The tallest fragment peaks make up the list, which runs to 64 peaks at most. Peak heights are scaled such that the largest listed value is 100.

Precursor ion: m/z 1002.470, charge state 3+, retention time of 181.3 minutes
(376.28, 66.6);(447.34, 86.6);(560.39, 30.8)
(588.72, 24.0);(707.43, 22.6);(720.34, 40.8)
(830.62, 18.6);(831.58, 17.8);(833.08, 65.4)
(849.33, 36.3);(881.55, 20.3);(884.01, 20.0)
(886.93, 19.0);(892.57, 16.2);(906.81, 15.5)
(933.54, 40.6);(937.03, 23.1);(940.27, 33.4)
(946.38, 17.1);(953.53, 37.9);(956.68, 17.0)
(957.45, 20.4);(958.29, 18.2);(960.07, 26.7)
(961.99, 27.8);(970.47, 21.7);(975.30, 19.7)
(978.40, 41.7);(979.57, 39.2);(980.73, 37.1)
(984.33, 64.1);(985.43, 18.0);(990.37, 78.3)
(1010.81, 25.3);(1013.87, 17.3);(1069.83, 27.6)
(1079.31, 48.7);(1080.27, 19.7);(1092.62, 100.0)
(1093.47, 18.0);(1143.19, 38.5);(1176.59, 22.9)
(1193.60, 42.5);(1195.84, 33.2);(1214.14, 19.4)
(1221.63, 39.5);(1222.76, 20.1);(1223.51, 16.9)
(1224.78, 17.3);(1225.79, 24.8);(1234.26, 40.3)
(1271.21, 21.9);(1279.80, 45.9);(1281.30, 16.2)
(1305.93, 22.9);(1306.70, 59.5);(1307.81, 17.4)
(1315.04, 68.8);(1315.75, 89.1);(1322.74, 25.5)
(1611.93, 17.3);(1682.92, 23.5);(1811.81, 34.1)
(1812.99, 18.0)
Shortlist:
* (tmt)-WSGFSGGAIEC(cam)ETAENTEEC(cam)IAK(tmt) isolated at M+1 | fairly confident, 85%
Mods: a TMT 6/10/11-plex tag on the N-terminus, carbamidomethylation on C11, carbamidomethylation on C20 and a TMT 6/10/11-plex tag on K23
Chemical formula: C122[13C]8H200N30[15N]2O45S2
Calculated monoisotopic mass: 3003.3996 Da
Bond coverage: 12 of 22
Protein match: Serotransferrin (TF, Q29443)
Organism: Bos taurus
Residues the ladder does not order: W1-F4, S5-I9, C11-T13, C20-I21
Assigned peaks: 1092.62 (b9) | 447.34 (y2) | 1315.04 (b22 2+) | 376.28 (y1) | 833.08 (b14-H2O 2+) | 1079.31 (y7) | 1279.80 (b21 2+) | 1193.60 (y8) | 978.40 (y6) | 720.34 (y4) | 1221.63 (b10) | 1143.19 (b19 2+) | 849.33 (y5) | 1811.81 (b15) | 560.39 (y3 or b3) | 1322.74 (y9) | 1682.92 (b14) | 1176.59 (y8-NH3) | 707.43 (b4) | 1222.76 (b10 13C) | 1080.27 (y7 13C) | 1214.14 (b20-H2O 2+ or y20-H2O 2+) | 1093.47 (b9 13C) | 1812.99 (b15 13C) | 1611.93 (b13) | 1013.87 (b17 2+ or y15 2+) | 956.68 (y14 2+) | 892.57 (y13 2+) | 906.81 (b15 2+)

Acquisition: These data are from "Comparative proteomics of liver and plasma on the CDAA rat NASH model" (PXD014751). Material from Rattus norvegicus was analysed. Conditions of this sample: strain: Han Wistar (RjHan:WI); time: 12 weeks on diet; diet: CDAA and CSAA animals mixed in one TMT plex. Digestion: trypsin. Fragmentation was carried out by CID, with Orbitrap Fusion Lumos as the instrument. MS2 resolution: low (0.5 m/z tolerance).